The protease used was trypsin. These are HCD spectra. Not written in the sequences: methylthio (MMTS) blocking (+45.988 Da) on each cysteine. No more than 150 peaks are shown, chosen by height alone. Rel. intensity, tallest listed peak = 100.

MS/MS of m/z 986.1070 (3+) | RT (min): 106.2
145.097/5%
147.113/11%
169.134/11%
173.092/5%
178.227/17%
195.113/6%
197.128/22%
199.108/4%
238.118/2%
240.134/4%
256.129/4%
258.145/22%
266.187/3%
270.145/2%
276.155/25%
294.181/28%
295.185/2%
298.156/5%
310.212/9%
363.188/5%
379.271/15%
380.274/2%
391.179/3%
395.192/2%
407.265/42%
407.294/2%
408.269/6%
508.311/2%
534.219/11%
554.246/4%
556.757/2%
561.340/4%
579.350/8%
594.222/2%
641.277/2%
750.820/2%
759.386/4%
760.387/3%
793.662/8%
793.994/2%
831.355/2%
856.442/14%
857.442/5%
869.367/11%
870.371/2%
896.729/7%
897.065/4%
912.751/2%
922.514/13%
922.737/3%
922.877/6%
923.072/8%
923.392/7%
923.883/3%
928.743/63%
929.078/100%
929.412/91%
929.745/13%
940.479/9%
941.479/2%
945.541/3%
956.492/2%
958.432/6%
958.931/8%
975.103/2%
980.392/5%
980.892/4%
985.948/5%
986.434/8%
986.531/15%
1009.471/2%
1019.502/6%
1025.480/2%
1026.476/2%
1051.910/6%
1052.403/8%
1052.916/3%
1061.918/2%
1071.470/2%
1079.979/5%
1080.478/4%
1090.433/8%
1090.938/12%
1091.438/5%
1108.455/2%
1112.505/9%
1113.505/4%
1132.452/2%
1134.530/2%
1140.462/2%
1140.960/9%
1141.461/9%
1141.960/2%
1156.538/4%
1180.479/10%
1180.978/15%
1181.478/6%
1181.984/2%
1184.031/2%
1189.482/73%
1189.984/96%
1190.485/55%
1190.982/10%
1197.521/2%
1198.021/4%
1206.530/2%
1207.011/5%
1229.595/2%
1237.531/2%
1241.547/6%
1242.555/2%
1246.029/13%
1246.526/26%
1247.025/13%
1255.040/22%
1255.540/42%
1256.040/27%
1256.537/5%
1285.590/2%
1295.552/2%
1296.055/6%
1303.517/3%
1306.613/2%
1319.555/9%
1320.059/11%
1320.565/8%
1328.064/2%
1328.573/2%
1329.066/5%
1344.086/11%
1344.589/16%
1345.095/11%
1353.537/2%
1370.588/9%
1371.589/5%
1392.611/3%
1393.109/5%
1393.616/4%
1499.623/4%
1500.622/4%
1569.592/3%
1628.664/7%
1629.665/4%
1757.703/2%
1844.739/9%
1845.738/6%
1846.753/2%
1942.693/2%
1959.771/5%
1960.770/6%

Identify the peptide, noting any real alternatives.
TAPPVLPTGYDSEEEEESRPMSYDEK (prob. 0.99)

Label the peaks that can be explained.
145.097 = a2, 147.113 = y1, 173.092 = b2, 238.118 = internal PTG-H2O, 256.129 = internal PTG, 258.145 = y2-H2O, 270.145 = b3, 276.155 = y2, 294.181 = internal PPV, 295.185 = internal PPV 13C, 310.212 = internal PVL, 391.179 = y3, 407.265 = internal PPVL, 408.269 = internal PPVL 13C, 508.311 = internal PVLPT, 534.219 = internal PTGYD, 554.246 = y4, 556.757 = y9(2+), 561.340 = b6-H2O, 579.350 = b6, 594.222 = internal PMSYD, 641.277 = y5, 869.367 = y7, 870.371 = y7 13C, 922.877 = y15(2+), 928.743 = y24(3+), 929.078 = y24(3+) 13C, 929.412 = y24(3+) 13C2, 929.745 = y24(3+) 13C3, 980.392 = y16(2+), 980.892 = y16(2+) 13C, 1025.480 = y8, 1026.476 = y8 13C, 1061.918 = y17(2+), 1090.433 = y18(2+), 1090.938 = y18(2+) 13C, 1091.438 = y18(2+) 13C2, 1112.505 = y9, 1113.505 = y9 13C, 1132.452 = y19-NH3(2+), 1140.960 = y19(2+), 1141.461 = y19(2+) 13C, 1141.960 = y19(2+) 13C2, 1180.479 = y20-H2O(2+), 1180.978 = y20-H2O(2+) 13C, 1181.478 = y20-H2O(2+) 13C2, 1181.984 = y20-H2O(2+) 13C3, 1189.482 = y20(2+), 1189.984 = y20(2+) 13C, 1190.485 = y20(2+) 13C2, 1190.982 = y20(2+) 13C3, 1241.547 = y10, 1242.555 = y10 13C, 1246.029 = y21(2+), 1246.526 = y21(2+) 13C, 1247.025 = y21(2+) 13C2, 1295.552 = y22(2+), 1296.055 = y22(2+) 13C, 1344.086 = y23(2+), 1344.589 = y23(2+) 13C, 1345.095 = y23(2+) 13C2, 1370.588 = y11, 1371.589 = y11 13C, 1392.611 = y24(2+), 1393.109 = y24(2+) 13C, 1393.616 = y24(2+) 13C2, 1499.623 = y12, 1500.622 = y12 13C, 1628.664 = y13, 1629.665 = y13 13C, 1757.703 = y14, 1844.739 = y15, 1845.738 = y15 13C, 1846.753 = y15 13C2, 1959.771 = y16, 1960.770 = y16 13C